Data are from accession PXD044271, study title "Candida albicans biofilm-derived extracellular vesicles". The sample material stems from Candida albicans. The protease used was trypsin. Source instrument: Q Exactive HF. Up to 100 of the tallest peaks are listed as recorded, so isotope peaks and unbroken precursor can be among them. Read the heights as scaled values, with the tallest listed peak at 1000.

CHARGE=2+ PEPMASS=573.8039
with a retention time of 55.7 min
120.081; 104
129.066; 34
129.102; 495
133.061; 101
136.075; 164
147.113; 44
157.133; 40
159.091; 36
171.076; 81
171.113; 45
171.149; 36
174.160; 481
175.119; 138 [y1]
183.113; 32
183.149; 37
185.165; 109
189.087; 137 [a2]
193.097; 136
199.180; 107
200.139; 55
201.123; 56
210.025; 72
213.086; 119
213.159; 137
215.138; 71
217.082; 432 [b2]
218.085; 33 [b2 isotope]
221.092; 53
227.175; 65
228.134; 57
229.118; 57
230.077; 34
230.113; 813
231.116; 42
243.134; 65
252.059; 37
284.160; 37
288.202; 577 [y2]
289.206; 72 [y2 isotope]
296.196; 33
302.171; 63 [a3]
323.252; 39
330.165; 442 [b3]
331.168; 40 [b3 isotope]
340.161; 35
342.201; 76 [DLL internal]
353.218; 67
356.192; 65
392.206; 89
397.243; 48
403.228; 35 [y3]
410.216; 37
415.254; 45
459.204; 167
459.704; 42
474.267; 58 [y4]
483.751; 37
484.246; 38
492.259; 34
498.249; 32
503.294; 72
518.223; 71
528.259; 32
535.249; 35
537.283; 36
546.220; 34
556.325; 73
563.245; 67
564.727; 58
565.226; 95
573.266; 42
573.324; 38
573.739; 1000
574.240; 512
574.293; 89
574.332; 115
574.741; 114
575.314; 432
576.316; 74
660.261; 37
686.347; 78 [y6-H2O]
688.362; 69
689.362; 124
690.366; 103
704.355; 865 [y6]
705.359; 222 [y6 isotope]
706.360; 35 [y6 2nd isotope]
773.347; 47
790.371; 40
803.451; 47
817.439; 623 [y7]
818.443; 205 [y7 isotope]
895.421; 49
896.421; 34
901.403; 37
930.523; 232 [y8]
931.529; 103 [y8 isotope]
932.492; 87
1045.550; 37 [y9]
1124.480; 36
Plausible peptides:
1) TDLLETADIR	99%
Mods: none | Calculated mass: 1145.5928 Da | Share of listed intensity explained: 35% | Backbone bonds with an ion: 8 of 9 | Precursor neutral mass: 1145.593 Da | Order taken from the database: E5-T6